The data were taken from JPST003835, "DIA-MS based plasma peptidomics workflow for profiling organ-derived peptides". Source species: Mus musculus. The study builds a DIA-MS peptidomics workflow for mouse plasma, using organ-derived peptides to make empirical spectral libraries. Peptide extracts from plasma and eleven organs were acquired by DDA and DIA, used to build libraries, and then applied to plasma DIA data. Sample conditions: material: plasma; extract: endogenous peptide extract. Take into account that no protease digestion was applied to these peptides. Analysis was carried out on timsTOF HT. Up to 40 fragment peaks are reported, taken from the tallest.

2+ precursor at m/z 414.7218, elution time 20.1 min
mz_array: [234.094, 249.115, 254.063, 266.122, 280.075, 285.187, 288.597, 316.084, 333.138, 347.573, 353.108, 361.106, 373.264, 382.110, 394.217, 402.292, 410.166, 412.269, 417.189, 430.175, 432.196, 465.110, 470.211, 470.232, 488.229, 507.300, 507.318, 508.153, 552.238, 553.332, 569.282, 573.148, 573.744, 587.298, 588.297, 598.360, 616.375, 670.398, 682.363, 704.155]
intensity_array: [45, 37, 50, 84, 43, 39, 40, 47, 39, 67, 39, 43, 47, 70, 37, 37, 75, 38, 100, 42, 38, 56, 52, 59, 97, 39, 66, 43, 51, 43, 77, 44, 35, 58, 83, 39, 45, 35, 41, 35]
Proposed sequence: AGLVAGHGF (prob. 90%)
Mods: none
Elemental formula: C38H57N11O10
Mass error: +0.1 ppm
From protein: Peroxisomal succinyl-coenzyme A thioesterase (Acot4, Q8BWN8)
Protein positions: 175-183
Order not shown by the fragments: A1-L3, G6-F9
Peak identities: y4 (417.189), y5 (488.229), y6 (587.298)